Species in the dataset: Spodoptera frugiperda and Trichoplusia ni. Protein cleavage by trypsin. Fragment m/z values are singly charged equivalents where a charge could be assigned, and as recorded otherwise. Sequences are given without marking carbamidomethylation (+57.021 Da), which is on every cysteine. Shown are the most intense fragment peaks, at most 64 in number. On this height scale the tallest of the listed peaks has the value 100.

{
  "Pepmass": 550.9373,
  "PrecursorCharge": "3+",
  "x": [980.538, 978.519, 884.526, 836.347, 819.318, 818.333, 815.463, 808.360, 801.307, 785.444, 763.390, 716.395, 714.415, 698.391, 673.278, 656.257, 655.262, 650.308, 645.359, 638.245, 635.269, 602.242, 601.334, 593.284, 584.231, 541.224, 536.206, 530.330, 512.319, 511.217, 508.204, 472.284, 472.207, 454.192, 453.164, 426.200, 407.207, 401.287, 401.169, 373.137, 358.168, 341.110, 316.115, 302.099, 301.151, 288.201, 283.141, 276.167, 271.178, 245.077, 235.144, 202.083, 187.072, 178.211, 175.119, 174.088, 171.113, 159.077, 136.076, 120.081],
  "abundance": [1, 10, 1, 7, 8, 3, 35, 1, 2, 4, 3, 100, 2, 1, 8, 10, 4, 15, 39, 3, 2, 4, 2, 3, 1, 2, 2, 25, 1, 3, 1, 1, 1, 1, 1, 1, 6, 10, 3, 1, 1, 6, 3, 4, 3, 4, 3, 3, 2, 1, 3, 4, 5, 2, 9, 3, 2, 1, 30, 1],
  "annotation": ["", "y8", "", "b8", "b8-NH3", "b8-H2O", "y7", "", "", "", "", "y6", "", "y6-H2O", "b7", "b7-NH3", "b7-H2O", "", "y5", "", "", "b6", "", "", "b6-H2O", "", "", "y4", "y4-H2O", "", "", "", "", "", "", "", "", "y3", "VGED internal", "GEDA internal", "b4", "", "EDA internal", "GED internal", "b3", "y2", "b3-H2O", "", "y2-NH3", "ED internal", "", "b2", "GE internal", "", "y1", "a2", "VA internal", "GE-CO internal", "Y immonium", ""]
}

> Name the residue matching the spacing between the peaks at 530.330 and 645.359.
Measured gap 115.029 versus residue mass 115.027: a match to aspartate (D).

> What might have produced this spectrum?
NSVGEDAYVADELIR 0.99

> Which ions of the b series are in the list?
b2, b3, b4, b6, b7 and b8.

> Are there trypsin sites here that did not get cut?
It has none.

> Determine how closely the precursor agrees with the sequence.
Expected m/z 550.9372; deviation +0.2 ppm.